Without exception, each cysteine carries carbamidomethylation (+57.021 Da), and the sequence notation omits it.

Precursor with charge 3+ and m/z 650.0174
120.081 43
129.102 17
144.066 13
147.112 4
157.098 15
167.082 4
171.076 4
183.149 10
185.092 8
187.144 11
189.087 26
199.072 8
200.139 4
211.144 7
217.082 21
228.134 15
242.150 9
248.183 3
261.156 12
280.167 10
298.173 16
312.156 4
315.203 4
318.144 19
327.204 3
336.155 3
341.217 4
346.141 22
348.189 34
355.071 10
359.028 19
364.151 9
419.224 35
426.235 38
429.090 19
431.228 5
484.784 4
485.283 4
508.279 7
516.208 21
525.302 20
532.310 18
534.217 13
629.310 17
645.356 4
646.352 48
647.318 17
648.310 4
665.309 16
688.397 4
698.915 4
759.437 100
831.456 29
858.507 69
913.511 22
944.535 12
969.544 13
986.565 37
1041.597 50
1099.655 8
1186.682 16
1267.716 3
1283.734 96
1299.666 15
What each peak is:
* 147.112 = y1 +K
* 261.156 = y2 +N
* 348.189 = y3 +S
* 419.224 = y4 +A
* 532.310 = y5 +L
* 646.352 = y6 +N
* 759.437 = y7 +L
* 858.507 = y8 +V
* 986.565 = y9 +Q
* 1099.655 = y10 +L
* 1186.682 = y11 +S
* 1283.734 = y12 +P
* 698.915 = y13 2+ +L
* 217.082 = b2 +DT
* 364.151 = b3 +F
* 665.309 = b6 +STL
* 129.102 = y1-H2O
* 969.544 = y9-NH3
* 484.784 = y9-H2O 2+
* 199.072 = b2-H2O
* 346.141 = b3-H2O
* 534.217 = b5-H2O
* 189.087 = a2
* 336.155 = a3
* 157.098 = int. PS-CO
* 167.082 = int. PS-H2O
* 183.149 = int. LP-CO
* 185.092 = int. PS
* 200.139 = int. QV-CO
* 211.144 = int. LP
* 228.134 = int. QV
* 242.150 = int. LQ
* 327.204 = int. VLN
* 341.217 = int. LQV
* 426.235 = int. PSLQ
* 525.302 = int. PSLQV
* 120.081 = immonium F
* 485.283 = y9-H2O 2+ isotope
Interpretation: DTFSTLPSLQVLNLASNK
ID confidence: 99%
Runners-up: nothing close
PTMs: none; Chemical formula: C86H142N22O29; Monoisotopic mass: 1947.0313 Da; Error: -0.5 ppm; Share of listed intensity explained: 70%; Cleavages seen: 15 of 17; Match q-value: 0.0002; Measured neutral mass: 1947.030 Da

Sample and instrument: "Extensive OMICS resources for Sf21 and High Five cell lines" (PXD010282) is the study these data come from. Species in the dataset: Spodoptera frugiperda and Trichoplusia ni. Recorded for this sample: strain: High Five; material: cells; extract: tryptic peptides, high pH reversed-phase prefractionated; method: MaxQuant Andromeda peak list, HCD FTMS. The protease here was trypsin. Where isotope peaks gave a fragment's charge, it was converted to its singly charged m/z.